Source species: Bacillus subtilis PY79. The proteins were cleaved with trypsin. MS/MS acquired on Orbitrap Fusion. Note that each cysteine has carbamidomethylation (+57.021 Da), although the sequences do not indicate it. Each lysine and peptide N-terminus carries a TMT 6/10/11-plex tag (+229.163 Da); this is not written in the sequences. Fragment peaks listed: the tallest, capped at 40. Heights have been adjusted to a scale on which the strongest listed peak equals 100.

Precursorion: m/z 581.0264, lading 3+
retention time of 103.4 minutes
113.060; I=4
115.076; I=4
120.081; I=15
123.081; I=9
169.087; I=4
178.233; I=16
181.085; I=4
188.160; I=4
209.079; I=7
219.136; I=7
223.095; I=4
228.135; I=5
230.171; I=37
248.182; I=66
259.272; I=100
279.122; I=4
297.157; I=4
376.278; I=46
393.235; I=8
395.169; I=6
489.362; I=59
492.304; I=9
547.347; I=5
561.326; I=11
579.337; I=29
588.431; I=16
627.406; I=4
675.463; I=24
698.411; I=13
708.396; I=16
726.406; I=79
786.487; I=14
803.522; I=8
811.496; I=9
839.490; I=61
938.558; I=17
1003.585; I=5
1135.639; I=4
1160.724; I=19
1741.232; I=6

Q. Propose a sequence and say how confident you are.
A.
#1 YVSFIVQSVLK [0.99]

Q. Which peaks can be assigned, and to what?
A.
ion	m/z
y1	376.28
y2	489.36
y3	588.43
y4	675.46
y5	803.52
b1	393.24
b2	492.30
b3	579.34
b4	726.41
b5	839.49
b6	938.56
b3-18	561.33
b4-18	708.40
b8-18	1135.64
a4	698.41
a5	811.50
internal VQ	228.14
Imm-F	120.08
cleaved tag	230.17

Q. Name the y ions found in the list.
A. y1, y2, y3, y4 and y5.

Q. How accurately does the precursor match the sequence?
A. We calculate m/z 581.0270, so the error is -1.0 ppm.

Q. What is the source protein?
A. Asparagine--tRNA ligase (asnS, P39772), residues 241 to 251.